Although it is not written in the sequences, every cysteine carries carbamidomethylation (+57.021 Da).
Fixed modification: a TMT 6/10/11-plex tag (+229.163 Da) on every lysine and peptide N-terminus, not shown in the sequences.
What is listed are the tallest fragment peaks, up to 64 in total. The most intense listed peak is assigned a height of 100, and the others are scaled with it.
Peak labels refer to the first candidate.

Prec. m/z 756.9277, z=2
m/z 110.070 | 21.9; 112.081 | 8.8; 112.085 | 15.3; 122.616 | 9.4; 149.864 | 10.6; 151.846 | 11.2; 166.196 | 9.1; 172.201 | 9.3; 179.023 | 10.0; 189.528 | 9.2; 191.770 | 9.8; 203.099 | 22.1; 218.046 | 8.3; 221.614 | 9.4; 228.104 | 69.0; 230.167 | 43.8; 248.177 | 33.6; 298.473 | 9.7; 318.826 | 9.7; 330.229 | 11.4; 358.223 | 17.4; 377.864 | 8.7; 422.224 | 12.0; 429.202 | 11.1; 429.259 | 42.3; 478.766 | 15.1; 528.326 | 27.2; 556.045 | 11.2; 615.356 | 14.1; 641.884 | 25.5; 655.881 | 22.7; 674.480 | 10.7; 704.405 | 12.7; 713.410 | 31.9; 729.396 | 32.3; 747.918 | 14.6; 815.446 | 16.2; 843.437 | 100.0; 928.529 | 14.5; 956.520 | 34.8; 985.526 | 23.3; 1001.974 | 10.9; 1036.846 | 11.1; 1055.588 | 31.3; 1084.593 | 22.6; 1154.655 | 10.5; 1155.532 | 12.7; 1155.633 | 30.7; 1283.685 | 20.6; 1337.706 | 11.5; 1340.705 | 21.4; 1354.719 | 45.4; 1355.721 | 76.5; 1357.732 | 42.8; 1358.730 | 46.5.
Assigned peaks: 843.44 -> b7+, 230.17 -> cleaved tag, 429.26 -> b3+, 956.52 -> b8+, 729.40 -> b6+, 1055.59 -> b9+, 1155.63 -> y11+, 528.33 -> b4+, 985.53 -> y9+, 655.88 -> b11++, 1084.59 -> y10+, 203.10 -> y2+, 358.22 -> b2+, 815.45 -> a7+, 112.09 -> imm(R-NH3), 747.92 -> precursor-H2O++, 928.53 -> a8+, 615.36 -> b5+, 704.41 -> b12++, 330.23 -> a2+, 429.20 -> int(SNNI), 1154.66 -> b10+
Peptide call: GAAVSNNIVVRPS
Estimated probability: 99%
Mods: only the fixed ones; Error: -14.2 ppm; Explained intensity: 46%; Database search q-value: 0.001; From protein: Neuronal cell adhesion molecule (Nrcam, Q810U4); Residues the ladder does not order: G1-A2

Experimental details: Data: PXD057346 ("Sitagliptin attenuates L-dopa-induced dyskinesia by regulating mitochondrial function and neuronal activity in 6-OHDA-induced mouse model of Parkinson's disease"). Organism(s): Mus musculus. Conditions of this sample: run type: fraction series; material: striatum; mixed conditions: vehicle + L-dopa and sitagliptin + L-dopa; fraction: fraction 07. The enzyme used for digestion was trypsin. How were the spectra acquired? On Orbitrap Exploris 240, using HCD.